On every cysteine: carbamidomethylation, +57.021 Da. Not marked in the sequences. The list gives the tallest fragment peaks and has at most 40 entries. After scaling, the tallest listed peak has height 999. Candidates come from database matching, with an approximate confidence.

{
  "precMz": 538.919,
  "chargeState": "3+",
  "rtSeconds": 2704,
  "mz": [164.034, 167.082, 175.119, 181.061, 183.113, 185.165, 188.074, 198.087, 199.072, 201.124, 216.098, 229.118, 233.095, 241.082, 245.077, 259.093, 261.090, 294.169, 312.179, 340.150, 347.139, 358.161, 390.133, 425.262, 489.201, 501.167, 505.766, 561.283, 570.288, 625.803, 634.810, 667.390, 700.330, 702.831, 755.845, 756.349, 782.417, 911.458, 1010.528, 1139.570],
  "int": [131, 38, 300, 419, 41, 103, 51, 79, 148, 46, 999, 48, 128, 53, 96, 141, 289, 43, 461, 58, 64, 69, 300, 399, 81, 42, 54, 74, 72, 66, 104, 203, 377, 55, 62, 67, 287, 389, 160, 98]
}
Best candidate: SQMEEVQ(+0.98)DELIHR, 0.99
Mods: deamidation on Q7
Calculated mass: 1613.7355 Da
Explained intensity: 87%
Bond coverage: 10 of 12
Protein: Epidermal growth factor receptor kinase substrate 8 (EPS8, Q12929)
Neutral mass: 1613.735 Da
Residues the ladder does not order: S1-Q2, E9-L10
Peak identities:
mz,ion
175.12,y1
312.18,y2
425.26,y3
667.39,y5
782.42,y6
911.46,y7
1010.53,y8
505.77,y8++
1139.57,y9
570.29,y9++
634.81,y10++
700.33,y11++
216.10,b2
347.14,b3
294.17,y2-H2O
561.28,y9-H2O++
625.80,y10-H2O++
755.85,y12-NH3++
198.09,b2-H2O
199.07,b2-NH3
201.12,EV-CO internal
229.12,EV internal
233.10,ME-CO internal
241.08,EE-H2O internal
245.08,Q(+0.98)D internal
259.09,EE internal
261.09,ME internal
340.15,EEV-H2O internal
358.16,EEV internal
390.13,MEE internal
489.20,MEEV internal
756.35,y12-NH3++ iso1

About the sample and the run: Derived from Homo sapiens. The digest was prepared with trypsin. MS/MS fragmentation: HCD.